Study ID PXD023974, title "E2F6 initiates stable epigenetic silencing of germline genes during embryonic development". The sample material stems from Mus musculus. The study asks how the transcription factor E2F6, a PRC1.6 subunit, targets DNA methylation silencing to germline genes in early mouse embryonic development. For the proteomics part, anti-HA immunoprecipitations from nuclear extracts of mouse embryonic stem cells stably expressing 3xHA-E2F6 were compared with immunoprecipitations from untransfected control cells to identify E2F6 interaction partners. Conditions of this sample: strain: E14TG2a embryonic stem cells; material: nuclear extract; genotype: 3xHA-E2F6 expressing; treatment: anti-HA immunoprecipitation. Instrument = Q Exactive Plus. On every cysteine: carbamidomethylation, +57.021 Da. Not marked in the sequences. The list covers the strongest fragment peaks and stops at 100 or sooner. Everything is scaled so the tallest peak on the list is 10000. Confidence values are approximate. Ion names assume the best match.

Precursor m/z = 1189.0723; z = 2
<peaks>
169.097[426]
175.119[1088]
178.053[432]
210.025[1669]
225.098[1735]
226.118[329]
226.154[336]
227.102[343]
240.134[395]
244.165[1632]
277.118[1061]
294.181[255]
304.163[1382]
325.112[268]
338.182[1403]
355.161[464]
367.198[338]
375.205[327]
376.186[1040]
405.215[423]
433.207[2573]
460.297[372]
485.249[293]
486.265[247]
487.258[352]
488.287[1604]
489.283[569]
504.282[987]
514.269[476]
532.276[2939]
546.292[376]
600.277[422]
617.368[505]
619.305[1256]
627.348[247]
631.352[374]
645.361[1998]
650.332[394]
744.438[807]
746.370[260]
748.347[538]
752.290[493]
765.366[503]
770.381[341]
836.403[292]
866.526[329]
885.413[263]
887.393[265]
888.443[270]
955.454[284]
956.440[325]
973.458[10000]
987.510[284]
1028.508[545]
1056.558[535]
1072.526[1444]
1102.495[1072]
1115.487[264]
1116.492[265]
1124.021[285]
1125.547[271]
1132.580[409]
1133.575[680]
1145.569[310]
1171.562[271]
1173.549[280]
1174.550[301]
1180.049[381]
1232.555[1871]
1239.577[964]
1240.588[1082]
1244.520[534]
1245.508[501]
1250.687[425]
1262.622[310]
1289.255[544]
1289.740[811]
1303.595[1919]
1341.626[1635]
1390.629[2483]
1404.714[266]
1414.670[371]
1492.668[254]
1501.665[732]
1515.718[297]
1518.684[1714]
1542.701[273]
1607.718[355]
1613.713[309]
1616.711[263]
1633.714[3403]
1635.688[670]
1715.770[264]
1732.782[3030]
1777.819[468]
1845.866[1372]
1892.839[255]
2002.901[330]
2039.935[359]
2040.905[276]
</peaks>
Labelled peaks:
  175.12 y1 +R
  619.31 y5
  748.35 y6 +E
  973.46 y8 +PQ
  1072.53 y9 +V
  1232.56 y10 +C
  1303.60 y11 +A
  1390.63 y12 +S
  1518.68 y13 +Q
  1633.71 y14 +D
  1732.78 y15 +V
  304.16 b3 +GVF
  433.21 b4 +E
  532.28 b5 +V
  645.36 b6 +I
  987.51 b9 +VDQ
  1845.87 b17
  955.45 y8-H2O
  956.44 y8-NH3
  1501.67 y13-NH3
  514.27 b5-H2O
  627.35 b6-H2O
  405.22 a4
  504.28 a5
  617.37 a6
  226.12 internal-PQ
  277.12 internal-FE
  355.16 internal-PQE
  376.19 internal-VFE
First choice: GVFEVIVDQSACVPQESVEER, almost certain
Elemental formula: C101H161N27O37S
Error: +1.4 ppm
From protein: Ribosomal RNA processing protein 1 homolog B (Rrp1b, Q91YK2)
Taxon: Mus musculus
Neutral mass: 2376.130 Da
Order taken from the database: G1-F3, P14-Q15, V18-E20